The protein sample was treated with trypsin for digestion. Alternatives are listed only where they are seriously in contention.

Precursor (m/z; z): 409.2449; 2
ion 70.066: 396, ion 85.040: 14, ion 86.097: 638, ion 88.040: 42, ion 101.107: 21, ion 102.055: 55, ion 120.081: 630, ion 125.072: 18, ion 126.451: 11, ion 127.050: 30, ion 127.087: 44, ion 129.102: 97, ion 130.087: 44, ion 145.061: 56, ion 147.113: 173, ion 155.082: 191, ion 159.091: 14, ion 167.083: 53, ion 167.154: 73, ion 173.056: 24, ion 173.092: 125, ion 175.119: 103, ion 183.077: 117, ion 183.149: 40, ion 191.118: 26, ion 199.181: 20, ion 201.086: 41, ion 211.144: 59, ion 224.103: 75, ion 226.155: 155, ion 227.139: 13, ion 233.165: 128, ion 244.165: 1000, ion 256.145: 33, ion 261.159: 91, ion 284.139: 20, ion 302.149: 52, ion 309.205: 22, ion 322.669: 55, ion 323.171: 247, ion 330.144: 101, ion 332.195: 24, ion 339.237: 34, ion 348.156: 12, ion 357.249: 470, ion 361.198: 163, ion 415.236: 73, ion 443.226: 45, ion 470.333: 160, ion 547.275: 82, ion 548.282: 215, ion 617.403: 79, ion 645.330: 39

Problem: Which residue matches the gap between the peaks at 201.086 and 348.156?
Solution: Measured gap 147.070 versus residue mass 147.068: a match to phenylalanine (F).

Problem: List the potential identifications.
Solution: EAFLLPK
Assignment confidence: 99%
Alternatives: none close

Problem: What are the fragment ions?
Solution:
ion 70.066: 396 [imm(P)], ion 85.040: 14 [?], ion 86.097: 638 [imm(L/I)], ion 88.040: 42 [?], ion 101.107: 21 [imm(K)], ion 102.055: 55 [a1], ion 120.081: 630 [imm(F)], ion 125.072: 18 [?], ion 126.451: 11 [?], ion 127.050: 30 [?], ion 127.087: 44 [?], ion 129.102: 97 [y1-H2O], ion 130.087: 44 [y1-NH3], ion 145.061: 56 [?], ion 147.113: 173 [y1], ion 155.082: 191 [?], ion 159.091: 14 [?], ion 167.083: 53 [?], ion 167.154: 73 [?], ion 173.056: 24 [?], ion 173.092: 125 [a2], ion 175.119: 103 [?], ion 183.077: 117 [b2-H2O], ion 183.149: 40 [internal LP-CO], ion 191.118: 26 [?], ion 199.181: 20 [?], ion 201.086: 41 [b2], ion 211.144: 59 [internal LP], ion 224.103: 75 [?], ion 226.155: 155 [y2-H2O], ion 227.139: 13 [y2-NH3], ion 233.165: 128 [internal FL-CO], ion 244.165: 1000 [y2], ion 256.145: 33 [?], ion 261.159: 91 [internal FL], ion 284.139: 20 [?], ion 302.149: 52 [?], ion 309.205: 22 [y5^2+], ion 322.669: 55 [?], ion 323.171: 247 [?], ion 330.144: 101 [b3-H2O], ion 332.195: 24 [internal AFL], ion 339.237: 34 [y3-H2O], ion 348.156: 12 [b3], ion 357.249: 470 [y3], ion 361.198: 163 [?], ion 415.236: 73 [?], ion 443.226: 45 [b4-H2O], ion 470.333: 160 [y4], ion 547.275: 82 [?], ion 548.282: 215 [?], ion 617.403: 79 [y5], ion 645.330: 39 [?]

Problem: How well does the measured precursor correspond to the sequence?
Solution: By calculation the m/z is 409.2445, which means an error of +0.9 ppm.

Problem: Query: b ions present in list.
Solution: b2 and b3.

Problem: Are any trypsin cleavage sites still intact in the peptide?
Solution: The peptide contains none.

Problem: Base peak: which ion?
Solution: Ion y2 is the peak at m/z 244.165: the last 2 residues (PK), charge 1+.